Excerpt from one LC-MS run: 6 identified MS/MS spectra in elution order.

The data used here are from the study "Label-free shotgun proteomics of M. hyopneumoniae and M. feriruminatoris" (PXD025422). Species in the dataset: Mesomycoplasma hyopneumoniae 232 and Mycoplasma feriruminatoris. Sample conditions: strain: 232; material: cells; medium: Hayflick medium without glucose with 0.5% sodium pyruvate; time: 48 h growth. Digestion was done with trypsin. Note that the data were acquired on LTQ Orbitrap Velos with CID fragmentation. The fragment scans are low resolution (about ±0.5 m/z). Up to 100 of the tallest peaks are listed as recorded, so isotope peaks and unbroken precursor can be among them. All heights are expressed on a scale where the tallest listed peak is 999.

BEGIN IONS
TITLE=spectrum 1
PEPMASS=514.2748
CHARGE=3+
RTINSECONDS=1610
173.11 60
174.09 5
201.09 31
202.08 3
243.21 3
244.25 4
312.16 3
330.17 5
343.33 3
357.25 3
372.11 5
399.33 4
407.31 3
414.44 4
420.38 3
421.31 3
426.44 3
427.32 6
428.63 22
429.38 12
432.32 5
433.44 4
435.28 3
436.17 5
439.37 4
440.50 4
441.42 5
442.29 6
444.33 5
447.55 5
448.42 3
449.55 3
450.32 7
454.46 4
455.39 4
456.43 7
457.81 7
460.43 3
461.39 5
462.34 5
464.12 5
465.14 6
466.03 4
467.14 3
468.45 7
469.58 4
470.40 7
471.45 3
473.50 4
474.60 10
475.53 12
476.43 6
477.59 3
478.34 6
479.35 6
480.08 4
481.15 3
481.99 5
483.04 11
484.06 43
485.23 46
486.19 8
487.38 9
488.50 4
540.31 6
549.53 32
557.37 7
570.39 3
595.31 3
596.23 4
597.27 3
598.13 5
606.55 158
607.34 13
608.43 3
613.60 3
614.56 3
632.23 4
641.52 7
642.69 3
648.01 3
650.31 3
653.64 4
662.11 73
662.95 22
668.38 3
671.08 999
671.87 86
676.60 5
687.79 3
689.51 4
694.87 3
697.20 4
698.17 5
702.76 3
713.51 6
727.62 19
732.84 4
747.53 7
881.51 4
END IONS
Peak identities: 428.63 (y7²⁺), 549.53 (y9²⁺), 606.55 (y10²⁺), 671.08 (y11²⁺), 485.23 (y12³⁺), 201.09 (b2), 173.11 (a2)
Interpretation: SLENIQNQQNKPK
Certainty: 0.90
Next best: nothing close
Theoretical neutral mass: 1539.8005 Da; Error: +1.3 ppm; Share of listed intensity explained: 67%; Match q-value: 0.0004; Specificity: one end was not made by the enzyme

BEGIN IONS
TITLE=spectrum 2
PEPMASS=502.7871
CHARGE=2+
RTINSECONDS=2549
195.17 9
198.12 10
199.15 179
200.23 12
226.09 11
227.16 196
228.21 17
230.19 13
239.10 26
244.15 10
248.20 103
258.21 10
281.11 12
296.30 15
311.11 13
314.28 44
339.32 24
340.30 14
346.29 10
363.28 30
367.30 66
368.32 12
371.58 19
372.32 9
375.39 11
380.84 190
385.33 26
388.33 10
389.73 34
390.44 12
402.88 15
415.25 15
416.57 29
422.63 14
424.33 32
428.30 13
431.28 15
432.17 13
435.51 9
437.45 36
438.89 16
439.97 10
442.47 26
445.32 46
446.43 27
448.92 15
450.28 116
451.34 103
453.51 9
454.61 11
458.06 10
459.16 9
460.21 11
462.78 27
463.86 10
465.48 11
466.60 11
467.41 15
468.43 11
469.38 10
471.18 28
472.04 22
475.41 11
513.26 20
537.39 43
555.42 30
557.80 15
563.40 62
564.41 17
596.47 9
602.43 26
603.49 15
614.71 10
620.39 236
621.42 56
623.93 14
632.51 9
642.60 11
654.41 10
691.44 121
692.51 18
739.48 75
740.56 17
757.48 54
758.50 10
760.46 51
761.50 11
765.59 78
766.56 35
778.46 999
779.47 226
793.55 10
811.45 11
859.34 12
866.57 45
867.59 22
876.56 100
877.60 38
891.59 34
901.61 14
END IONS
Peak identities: 248.20 (y2), 363.28 (y3), 450.28 (y4), 563.40 (y5), 620.39 (y6), 691.44 (y7), 778.46 (y8), 389.73 (y8²⁺), 891.59 (y9), 227.16 (b2), 314.28 (b3), 385.33 (b4), 442.47 (b5), 555.42 (b6), 757.48 (b8), 602.43 (y6-H2O), 760.46 (y8-H2O), 380.84 (y8-H2O²⁺), 367.30 (b4-H2O), 424.33 (b5-H2O), 537.39 (b6-H2O), 739.48 (b8-H2O), 199.15 (a2), 368.32 (b4-H2O+i), 564.41 (y5+i), 621.42 (y6+i), 692.51 (y7+i), 740.56 (b8-H2O+i), 758.50 (b8+i), 761.50 (y8-H2O+i), 779.47 (y8+i)
Interpretation: LLSAGISDTK
Certainty: 0.99
Next best: nothing close
Theoretical neutral mass: 1003.5550 Da; Error: +4.6 ppm; Share of listed intensity explained: 70%; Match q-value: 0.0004; Specificity: one end was not made by the enzyme

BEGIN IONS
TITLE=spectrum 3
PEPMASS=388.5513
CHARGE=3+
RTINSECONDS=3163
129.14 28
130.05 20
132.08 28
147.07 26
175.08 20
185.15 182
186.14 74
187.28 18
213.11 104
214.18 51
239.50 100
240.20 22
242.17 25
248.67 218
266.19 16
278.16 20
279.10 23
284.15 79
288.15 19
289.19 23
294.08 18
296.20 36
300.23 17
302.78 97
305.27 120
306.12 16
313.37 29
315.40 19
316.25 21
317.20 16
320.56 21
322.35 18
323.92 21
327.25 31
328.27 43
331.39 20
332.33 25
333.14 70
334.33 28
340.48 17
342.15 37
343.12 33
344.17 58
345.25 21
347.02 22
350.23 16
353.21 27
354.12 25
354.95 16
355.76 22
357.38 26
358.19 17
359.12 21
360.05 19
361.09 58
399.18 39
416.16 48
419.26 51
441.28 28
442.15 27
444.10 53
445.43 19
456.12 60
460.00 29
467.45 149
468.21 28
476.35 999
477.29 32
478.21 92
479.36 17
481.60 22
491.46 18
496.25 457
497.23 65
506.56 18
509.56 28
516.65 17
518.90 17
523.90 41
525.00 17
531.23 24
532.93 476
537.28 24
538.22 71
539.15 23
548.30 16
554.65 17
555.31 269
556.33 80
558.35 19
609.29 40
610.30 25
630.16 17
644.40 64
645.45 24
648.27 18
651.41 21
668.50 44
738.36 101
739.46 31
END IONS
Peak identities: 147.07 (y1), 284.15 (y2), 399.18 (y3), 496.25 (y4), 248.67 (y4²⁺), 609.29 (y5), 305.27 (y5²⁺), 738.36 (y6), 476.35 (y8²⁺), 532.93 (y9²⁺), 213.11 (b2), 327.25 (b3), 555.31 (b5), 478.21 (y4-H2O), 467.45 (y8-H2O²⁺), 185.15 (a2), 479.36 (y4-H2O+i), 497.23 (y4+i), 556.33 (b5+i), 739.46 (y6+i)
Interpretation: VLNVEIPN[Deamidated]HK
Certainty: 0.98
Next best: nothing close
Theoretical neutral mass: 1162.6346 Da; Error: -2.2 ppm; Share of listed intensity explained: 60%; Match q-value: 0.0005

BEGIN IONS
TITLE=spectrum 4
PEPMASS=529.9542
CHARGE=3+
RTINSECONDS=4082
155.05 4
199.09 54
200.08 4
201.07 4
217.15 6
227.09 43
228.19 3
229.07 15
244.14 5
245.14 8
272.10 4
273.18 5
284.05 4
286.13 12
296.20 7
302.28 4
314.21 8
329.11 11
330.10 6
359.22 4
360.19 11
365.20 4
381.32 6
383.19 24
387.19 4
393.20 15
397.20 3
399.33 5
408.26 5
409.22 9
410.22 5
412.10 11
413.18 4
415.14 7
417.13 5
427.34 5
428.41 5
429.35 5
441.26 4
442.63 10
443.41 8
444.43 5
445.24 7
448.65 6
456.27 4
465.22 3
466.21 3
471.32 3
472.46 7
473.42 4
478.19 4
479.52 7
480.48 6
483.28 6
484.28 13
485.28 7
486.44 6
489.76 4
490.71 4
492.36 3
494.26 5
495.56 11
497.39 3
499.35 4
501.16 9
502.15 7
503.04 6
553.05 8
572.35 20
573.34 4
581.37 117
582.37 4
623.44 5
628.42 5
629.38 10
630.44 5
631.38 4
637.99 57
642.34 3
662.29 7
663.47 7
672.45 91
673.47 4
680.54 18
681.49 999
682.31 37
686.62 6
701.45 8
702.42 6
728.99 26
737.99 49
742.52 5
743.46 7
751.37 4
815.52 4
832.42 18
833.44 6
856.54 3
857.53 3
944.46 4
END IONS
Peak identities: 581.37 (y11²⁺), 637.99 (y12²⁺), 681.49 (y13²⁺), 737.99 (y14²⁺), 227.09 (b2), 572.35 (y11-H2O²⁺), 672.45 (y13-H2O²⁺), 728.99 (y14-H2O²⁺), 199.09 (a2)
Interpretation: IISIGTN[Deamidated]HAGTSFLR
Certainty: 0.85
Next best: nothing close
Theoretical neutral mass: 1586.8417 Da; Error: -0.6 ppm; Share of listed intensity explained: 70%; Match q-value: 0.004

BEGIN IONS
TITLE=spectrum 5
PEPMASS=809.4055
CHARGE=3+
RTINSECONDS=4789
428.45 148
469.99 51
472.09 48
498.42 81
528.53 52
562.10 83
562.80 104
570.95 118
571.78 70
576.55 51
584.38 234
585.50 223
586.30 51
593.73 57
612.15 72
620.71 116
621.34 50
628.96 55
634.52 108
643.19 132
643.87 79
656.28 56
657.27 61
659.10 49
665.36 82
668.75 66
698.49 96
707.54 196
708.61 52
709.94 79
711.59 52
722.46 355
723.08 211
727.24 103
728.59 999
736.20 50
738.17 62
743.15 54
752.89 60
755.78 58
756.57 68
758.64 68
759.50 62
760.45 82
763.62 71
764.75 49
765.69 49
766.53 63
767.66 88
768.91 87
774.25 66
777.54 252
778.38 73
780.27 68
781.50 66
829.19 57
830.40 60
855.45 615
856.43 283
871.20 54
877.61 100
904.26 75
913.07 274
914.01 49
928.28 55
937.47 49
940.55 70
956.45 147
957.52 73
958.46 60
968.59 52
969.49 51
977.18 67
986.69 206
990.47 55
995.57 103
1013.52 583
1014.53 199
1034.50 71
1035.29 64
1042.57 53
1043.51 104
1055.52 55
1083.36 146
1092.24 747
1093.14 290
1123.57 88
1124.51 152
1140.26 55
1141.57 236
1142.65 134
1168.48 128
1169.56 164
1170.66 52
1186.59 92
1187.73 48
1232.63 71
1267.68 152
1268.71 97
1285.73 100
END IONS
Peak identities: 657.27 (y5), 855.45 (y7), 428.45 (y7²⁺), 956.45 (y8), 1013.52 (y9), 1141.57 (y10), 620.71 (y11²⁺), 877.61 (y15²⁺), 913.07 (y16²⁺), 986.69 (y17²⁺), 1043.51 (y18²⁺), 1092.24 (y19²⁺), 728.59 (y19³⁺), 1186.59 (b10), 1285.73 (b11), 643.19 (b11²⁺), 707.54 (b12²⁺), 995.57 (y9-H2O), 656.28 (b6-NH3), 1168.48 (b10-H2O), 634.52 (b11-H2O²⁺), 698.49 (b12-H2O²⁺), 777.54 (b14-H2O²⁺), 856.43 (y7+i), 957.52 (y8+i), 1014.53 (y9+i), 1142.65 (y10+i), 1187.73 (b10+i)
Interpretation: ENPNFAREN[Deamidated]LVQGTPTSLFYK
Certainty: 0.95
Next best: nothing close
Theoretical neutral mass: 2425.1914 Da; Error: +1.4 ppm; Share of listed intensity explained: 51%; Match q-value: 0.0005

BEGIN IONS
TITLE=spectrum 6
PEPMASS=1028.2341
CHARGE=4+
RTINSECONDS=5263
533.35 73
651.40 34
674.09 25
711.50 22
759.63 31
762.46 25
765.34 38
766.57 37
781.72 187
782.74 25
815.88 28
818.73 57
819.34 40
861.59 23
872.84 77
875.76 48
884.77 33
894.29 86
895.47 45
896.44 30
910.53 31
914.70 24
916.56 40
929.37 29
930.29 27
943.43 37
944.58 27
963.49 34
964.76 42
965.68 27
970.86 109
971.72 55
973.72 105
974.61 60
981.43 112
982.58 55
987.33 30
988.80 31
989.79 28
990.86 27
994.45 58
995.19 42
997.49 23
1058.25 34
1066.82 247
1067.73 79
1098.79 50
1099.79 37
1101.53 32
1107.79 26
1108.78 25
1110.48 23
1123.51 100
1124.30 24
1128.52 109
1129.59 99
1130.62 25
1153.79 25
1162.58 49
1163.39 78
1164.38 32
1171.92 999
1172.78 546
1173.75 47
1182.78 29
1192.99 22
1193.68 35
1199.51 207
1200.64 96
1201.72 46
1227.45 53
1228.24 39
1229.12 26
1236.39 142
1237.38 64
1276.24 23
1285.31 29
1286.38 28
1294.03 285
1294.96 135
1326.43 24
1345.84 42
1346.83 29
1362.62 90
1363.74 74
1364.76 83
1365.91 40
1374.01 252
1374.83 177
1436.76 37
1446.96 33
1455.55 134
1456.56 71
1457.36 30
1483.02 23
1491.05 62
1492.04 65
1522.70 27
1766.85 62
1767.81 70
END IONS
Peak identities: 533.35 (y5), 1345.84 (y12), 973.72 (y18²⁺), 1066.82 (y20²⁺), 1123.51 (y21²⁺), 1171.92 (y22²⁺), 781.72 (y22³⁺), 1236.39 (y23²⁺), 1294.03 (y24²⁺), 1374.01 (y25²⁺), 1455.55 (y26²⁺), 970.86 (y26³⁺), 651.40 (b5), 765.34 (b6), 894.29 (b7), 981.43 (b8), 1128.52 (b9), 1199.51 (b10), 1362.62 (b11), 1522.70 (b12), 1364.76 (y25-H2O²⁺), 1110.48 (b9-H2O), 895.47 (b7+i), 982.58 (b8+i), 1129.59 (b9+i), 1200.64 (b10+i), 1346.83 (y12+i), 1363.74 (b11+i)
Interpretation: MREYANESFAYC[Carbamidomethyl]DEPIVSSDIIGDRHGSIFDATLTK selected as M+2
Certainty: 0.99
Next best: nothing close
Theoretical neutral mass: 4106.8990 Da; Share of listed intensity explained: 53%; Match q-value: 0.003